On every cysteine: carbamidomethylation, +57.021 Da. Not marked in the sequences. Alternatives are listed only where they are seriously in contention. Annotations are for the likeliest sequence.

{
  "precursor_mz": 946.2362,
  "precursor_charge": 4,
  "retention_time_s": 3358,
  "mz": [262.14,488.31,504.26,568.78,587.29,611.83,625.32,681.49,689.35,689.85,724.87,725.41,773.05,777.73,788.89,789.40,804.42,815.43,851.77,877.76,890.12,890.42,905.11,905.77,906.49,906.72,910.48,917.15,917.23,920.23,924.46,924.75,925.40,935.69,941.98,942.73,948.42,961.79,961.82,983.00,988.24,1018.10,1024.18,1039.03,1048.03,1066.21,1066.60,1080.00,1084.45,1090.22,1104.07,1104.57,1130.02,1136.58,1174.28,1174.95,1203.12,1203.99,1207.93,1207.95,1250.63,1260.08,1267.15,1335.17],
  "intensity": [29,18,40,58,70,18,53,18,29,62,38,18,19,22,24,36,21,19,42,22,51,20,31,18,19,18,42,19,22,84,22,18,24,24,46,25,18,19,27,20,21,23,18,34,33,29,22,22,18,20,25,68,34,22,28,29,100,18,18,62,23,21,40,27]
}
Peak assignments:
- y3, 262.14
- b8(2+), 504.26
- b9(2+), 568.78
- y6, 587.29
- b10(2+), 625.32
- b11(2+), 689.35
- b12(2+), 724.87
- b13(2+), 788.89
- b13(2+)+i, 789.40
- precursor-17(4+), 941.98
- y18(2+), 983.00
- b29(3+), 1136.58
- b30(3+), 1174.28
- y22(2+), 1203.12
- b31(3+), 1207.95
- y23(2+), 1267.15
Proposed sequence: KLHEEEIQELQAQIQEQHVQIDVDVSKPDLTAA
Confidence: 90%
Mods: none
Chemical formula: C163H265N45O58
Precursor mass error: -0.3 ppm
Organism: Homo sapiens

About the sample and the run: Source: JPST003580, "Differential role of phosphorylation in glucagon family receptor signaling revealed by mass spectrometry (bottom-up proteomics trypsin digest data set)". In terms of species, the sample is from Homo sapiens. The sample: strain: FreeStyle 293-F; material: cells; treatment: vehicle (DMSO); time: 10 min. The peptides result from digestion with trypsin.